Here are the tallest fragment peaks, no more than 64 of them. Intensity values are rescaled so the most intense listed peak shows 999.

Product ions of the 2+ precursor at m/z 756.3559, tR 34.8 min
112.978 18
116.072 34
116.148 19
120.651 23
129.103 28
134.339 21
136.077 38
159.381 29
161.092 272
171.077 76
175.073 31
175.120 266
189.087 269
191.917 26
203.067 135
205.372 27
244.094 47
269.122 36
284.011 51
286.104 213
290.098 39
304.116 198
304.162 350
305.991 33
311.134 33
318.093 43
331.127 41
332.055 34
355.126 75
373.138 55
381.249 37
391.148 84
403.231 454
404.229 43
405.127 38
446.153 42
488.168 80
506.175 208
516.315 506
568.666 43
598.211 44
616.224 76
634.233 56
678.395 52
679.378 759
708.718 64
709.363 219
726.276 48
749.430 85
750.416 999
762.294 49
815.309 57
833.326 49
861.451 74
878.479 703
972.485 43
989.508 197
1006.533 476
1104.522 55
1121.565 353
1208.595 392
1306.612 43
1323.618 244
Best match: TSDSDQQAYLVQ[Deamidated]R, probability 99%
Modifications: deamidation on Q12
Error: +4.8 ppm
Explained intensity: 86%
Residues whose order the peaks leave open: T1-S2
What each peak is: {"136.077": "imm. Y", "161.092": "a2", "171.077": "b2-18", "175.073": "SD-28 internal", "175.120": "y1", "189.087": "b2", "203.067": "SD internal", "244.094": "DQ internal", "286.104": "b3-18", "290.098": "SDS internal", "304.116": "b3", "304.162": "y2", "318.093": "DSD internal", "331.127": "SDQ internal", "373.138": "b4-18", "391.148": "b4", "403.231": "y3", "405.127": "SDSD internal", "446.153": "DSDQ internal", "488.168": "b5-18", "506.175": "b5", "516.315": "y4", "616.224": "b6-18", "634.233": "b6", "679.378": "y5", "750.416": "y6", "762.294": "b7", "815.309": "b8-18", "833.326": "b8", "861.451": "y7-17", "878.479": "y7", "989.508": "y8-17", "1006.533": "y8", "1121.565": "y9", "1208.595": "y10", "1323.618": "y11"}

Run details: Source species: Homo sapiens. The peptides come from proteins digested with trypsin. Fragmentation mode: HCD.